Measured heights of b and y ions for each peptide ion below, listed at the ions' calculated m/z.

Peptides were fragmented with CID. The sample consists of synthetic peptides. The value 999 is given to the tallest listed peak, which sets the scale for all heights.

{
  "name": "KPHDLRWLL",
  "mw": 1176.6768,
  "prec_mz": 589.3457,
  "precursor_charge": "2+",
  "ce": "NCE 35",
  "peakList": [[226.1550, 240, "b(2)"], [239.6241, 10, "b(4)^2+"], [245.1860, 30, "y(2)"], [363.2139, 30, "b(3)"], [374.2166, 20, "b(6)^2+"], [408.2423, 20, "y(6)^2+"], [431.2653, 20, "y(3)"], [467.2563, 140, "b(7)^2+"], [476.7718, 999, "y(7)^2+"], [478.2408, 150, "b(4)"], [523.7983, 619, "b(8)^2+"], [525.2982, 559, "y(8)^2+"], [700.4504, 300, "y(5)"], [747.4260, 20, "b(6)"], [815.4774, 180, "y(6)"], [933.5054, 20, "b(7)"], [952.5363, 539, "y(7)"], [1046.5894, 20, "b(8)"], [1049.5891, 110, "y(8)"]]
}

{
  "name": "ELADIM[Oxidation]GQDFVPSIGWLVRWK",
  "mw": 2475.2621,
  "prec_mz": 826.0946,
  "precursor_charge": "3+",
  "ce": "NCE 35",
  "peakList": [[429.1980, 30, "b(4)"], [472.7769, 20, "y(7)^2+"], [542.2820, 30, "b(5)"], [588.3616, 20, "y(4)"], [621.3613, 300, "y(10)^2+"], [670.8955, 160, "y(11)^2+"], [689.3174, 30, "b(6)"], [701.4457, 20, "y(5)"], [744.4297, 70, "y(12)^2+"], [746.3389, 120, "b(7)"], [801.9432, 170, "y(13)^2+"], [865.9725, 80, "y(14)^2+"], [874.3975, 10, "b(8)"], [894.4832, 879, "y(15)^2+"], [968.0009, 999, "y(16)^2+"], [989.4244, 10, "b(9)"], [1024.5430, 190, "y(17)^2+"], [1082.0564, 220, "y(18)^2+"], [1117.5750, 230, "y(19)^2+"], [1235.5613, 20, "b(11)"]]
}

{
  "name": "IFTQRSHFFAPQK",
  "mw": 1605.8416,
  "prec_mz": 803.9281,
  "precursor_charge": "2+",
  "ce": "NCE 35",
  "peakList": [[261.1598, 20, "b(2)"], [275.1714, 80, "y(2)"], [362.2074, 10, "b(3)"], [367.2032, 10, "b(6)^2+"], [372.2242, 340, "y(3)"], [435.7327, 10, "b(7)^2+"], [437.7321, 20, "y(7)^2+"], [443.2613, 200, "y(4)"], [509.2669, 40, "b(8)^2+"], [559.2987, 20, "y(9)^2+"], [582.8011, 70, "b(9)^2+"], [590.3297, 120, "y(5)"], [618.3196, 170, "b(10)^2+"], [623.3280, 20, "y(10)^2+"], [646.3671, 60, "b(5)"], [666.8460, 80, "b(11)^2+"], [673.8518, 80, "y(11)^2+"], [730.8753, 330, "b(12)^2+"], [733.3992, 50, "b(6)"], [737.3981, 140, "y(6)"], [747.3860, 60, "y(12)^2+"], [870.4581, 190, "b(7)"], [874.4570, 50, "y(7)"], [961.4890, 60, "y(8)"], [1017.5265, 200, "b(8)"], [1117.5901, 20, "y(9)"], [1164.5948, 789, "b(9)"], [1235.6320, 999, "b(10)"], [1245.6487, 50, "y(10)"], [1332.6848, 20, "b(11)"], [1346.6964, 20, "y(11)"], [1460.7433, 30, "b(12)"]]
}

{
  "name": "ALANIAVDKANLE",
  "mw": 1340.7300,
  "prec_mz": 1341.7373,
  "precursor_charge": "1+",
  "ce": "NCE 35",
  "peakList": [[483.2926, 40, "b(5)"], [554.3297, 60, "b(6)"], [574.3195, 160, "y(5)"], [653.3981, 120, "b(7)"], [689.3464, 250, "y(6)"], [768.4250, 90, "b(8)"], [788.4149, 110, "y(7)"], [859.4520, 130, "y(8)"], [896.5200, 100, "b(9)"], [967.5571, 579, "b(10)"], [972.5360, 50, "y(9)"], [1081.6000, 460, "b(11)"], [1086.5790, 70, "y(10)"], [1157.6161, 90, "y(11)"], [1194.6841, 999, "b(12)"], [1270.7002, 10, "y(12)"]]
}

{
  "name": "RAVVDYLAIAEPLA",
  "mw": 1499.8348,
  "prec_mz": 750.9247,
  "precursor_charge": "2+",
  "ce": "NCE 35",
  "peakList": [[300.1918, 519, "y(3)"], [327.2139, 10, "b(3)"], [409.2320, 20, "b(7)^2+"], [426.2823, 30, "b(4)"], [429.2344, 130, "y(4)"], [444.7505, 30, "b(8)^2+"], [500.2715, 180, "y(5)"], [501.2926, 70, "b(9)^2+"], [536.8111, 70, "b(10)^2+"], [541.3093, 50, "b(5)"], [601.3324, 140, "b(11)^2+"], [613.3555, 170, "y(6)"], [649.8588, 280, "b(12)^2+"], [684.3926, 240, "y(7)"], [704.3726, 80, "b(6)"], [706.4008, 629, "b(13)^2+"], [797.4767, 60, "y(8)"], [817.4567, 120, "b(7)"], [888.4938, 220, "b(8)"], [960.5400, 40, "y(9)"], [1001.5778, 689, "b(9)"], [1072.6150, 460, "b(10)"], [1075.5670, 20, "y(10)"], [1201.6576, 999, "b(11)"], [1273.7039, 10, "y(12)"], [1298.7103, 30, "b(12)"]]
}